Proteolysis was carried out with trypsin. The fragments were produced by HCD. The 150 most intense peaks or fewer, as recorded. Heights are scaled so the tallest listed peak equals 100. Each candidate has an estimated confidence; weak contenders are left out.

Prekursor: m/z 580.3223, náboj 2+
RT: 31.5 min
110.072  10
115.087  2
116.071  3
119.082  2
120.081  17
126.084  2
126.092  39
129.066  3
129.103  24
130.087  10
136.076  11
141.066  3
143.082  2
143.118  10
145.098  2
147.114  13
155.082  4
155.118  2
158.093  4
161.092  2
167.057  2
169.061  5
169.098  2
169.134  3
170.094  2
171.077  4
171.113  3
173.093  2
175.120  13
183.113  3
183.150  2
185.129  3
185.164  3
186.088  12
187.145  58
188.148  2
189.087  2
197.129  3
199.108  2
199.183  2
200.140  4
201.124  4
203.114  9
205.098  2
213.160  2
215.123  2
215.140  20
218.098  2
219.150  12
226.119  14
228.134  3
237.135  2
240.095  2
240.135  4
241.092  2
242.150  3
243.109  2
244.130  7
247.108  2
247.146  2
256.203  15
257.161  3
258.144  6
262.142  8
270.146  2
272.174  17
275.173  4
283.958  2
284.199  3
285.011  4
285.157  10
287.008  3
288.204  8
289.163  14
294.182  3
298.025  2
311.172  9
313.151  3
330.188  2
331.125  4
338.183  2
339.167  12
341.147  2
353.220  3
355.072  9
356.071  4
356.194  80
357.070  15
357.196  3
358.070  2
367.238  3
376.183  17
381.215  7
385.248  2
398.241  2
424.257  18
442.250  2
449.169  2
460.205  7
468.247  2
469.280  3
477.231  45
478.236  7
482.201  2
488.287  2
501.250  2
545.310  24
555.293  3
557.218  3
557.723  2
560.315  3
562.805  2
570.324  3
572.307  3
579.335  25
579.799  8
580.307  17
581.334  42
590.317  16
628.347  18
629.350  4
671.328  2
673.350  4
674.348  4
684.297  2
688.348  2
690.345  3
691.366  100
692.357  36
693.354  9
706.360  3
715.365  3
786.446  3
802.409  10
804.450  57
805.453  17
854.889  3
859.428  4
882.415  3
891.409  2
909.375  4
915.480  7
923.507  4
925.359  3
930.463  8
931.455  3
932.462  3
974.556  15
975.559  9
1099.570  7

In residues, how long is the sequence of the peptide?
Residues: 10.

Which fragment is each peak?
* 126.092 = imm. K(ac)-NH3
* 129.103 = y1-H2O
* 130.087 = y1-NH3
* 143.118 = imm. K(ac)
* 147.114 = y1
* 158.093 = a2
* 169.061 = b2-NH3
* 186.088 = b2
* 187.145 = internal IT-CO
* 188.148 = internal IT-CO M+1
* 197.129 = internal IT-H2O
* 215.140 = internal IT
* 244.130 = y2-H2O
* 256.203 = internal K[+42.0106]I-CO
* 257.161 = internal NK[+42.0106]-CO
* 262.142 = y2
* 284.199 = internal K[+42.0106]I
* 285.157 = internal NK[+42.0106]
* 331.125 = internal TND
* 338.183 = b3-H2O
* 339.167 = b3-NH3
* 356.194 = b3
* 357.196 = b3 M+1
* 367.238 = internal K[+42.0106]IT-H2O
* 376.183 = y3
* 385.248 = internal K[+42.0106]IT
* 398.241 = internal NK[+42.0106]I
* 460.205 = y4-NH3
* 469.280 = b4
* 477.231 = y4
* 478.236 = y4 M+1
* 570.324 = b5
* 572.307 = y5-H2O
* 590.317 = y5
* 673.350 = y6-H2O
* 691.366 = y6
* 786.446 = y7-H2O
* 804.450 = y7
* 805.453 = y7 M+1
* 974.556 = y8
* 975.559 = y8 M+1

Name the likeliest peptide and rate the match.
ANK[+42.0106]ITITNDK [near certain, 99%]

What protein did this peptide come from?
Heat shock 70 kDa protein 1A (HSPA1A, P0DMV8), residues 498 to 507 (other genes whose proteins hold it: 2).

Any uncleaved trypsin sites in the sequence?
It has none.

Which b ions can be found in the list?
b2, b3, b4 and b5.

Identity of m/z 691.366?
m/z 691.366 is labelled y6, which refers to the last 6 residues (TITNDK), charge 1+.